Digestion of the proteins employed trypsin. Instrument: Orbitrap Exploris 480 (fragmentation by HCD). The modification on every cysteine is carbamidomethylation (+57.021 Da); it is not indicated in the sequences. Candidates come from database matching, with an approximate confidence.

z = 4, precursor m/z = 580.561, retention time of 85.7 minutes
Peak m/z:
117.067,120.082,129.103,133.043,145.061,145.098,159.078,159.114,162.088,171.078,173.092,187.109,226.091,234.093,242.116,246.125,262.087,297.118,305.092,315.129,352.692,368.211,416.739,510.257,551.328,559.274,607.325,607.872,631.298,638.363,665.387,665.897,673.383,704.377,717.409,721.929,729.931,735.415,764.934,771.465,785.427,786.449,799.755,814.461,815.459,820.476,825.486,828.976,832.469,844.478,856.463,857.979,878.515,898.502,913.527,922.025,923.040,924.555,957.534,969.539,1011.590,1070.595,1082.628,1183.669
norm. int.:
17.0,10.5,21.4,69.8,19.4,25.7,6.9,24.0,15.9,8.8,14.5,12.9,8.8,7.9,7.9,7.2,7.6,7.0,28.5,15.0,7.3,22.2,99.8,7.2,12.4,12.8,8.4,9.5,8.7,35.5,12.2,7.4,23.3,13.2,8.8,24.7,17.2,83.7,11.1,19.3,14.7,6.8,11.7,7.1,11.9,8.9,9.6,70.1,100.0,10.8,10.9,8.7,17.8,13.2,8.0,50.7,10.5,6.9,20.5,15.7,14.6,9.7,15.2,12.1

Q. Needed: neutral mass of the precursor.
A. Using (m/z − 1.00728) × 4, the mass is 2318.215 Da.

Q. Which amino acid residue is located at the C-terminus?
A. The residue is lysine (K).

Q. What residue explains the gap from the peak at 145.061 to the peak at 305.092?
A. Gap of 160.031 observed, consistent with residue mass 160.031 for cysteine (C) with carbamidomethylation.

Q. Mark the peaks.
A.
y4 551.328
y5 638.363
y6 735.415
y6 2+ 368.211
y7 832.469
y7 2+ 416.739
y10 2+ 607.872
y11 2+ 665.387
y12 2+ 721.929
y13 2+ 771.465
y14 2+ 828.976
y15 2+ 878.515
y16 2+ 922.025
b2 145.061
b3 305.092
b12 2+ 631.298
y1-H2O 129.103
y6-H2O 717.409
y7-H2O 814.461
a2 117.067
internal TA-CO 145.098
internal AS 159.078
internal SV-CO 159.114
internal TA 173.092
internal SV 187.109
internal CT-CO 234.093
internal CT 262.087
immonium F 120.082
immonium C(cam) 133.043

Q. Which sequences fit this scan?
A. SGCTASVDVLDRIIPPSFTRK
P(correct): 0.99

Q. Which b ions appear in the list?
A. b2, b3 and b12.

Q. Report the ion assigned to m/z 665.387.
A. m/z 665.387, ion y11 2+, the last 11 residues (DRIIPPSFTRK), charge 2+.

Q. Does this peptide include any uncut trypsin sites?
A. Missed sites: 2, after R12 and R20.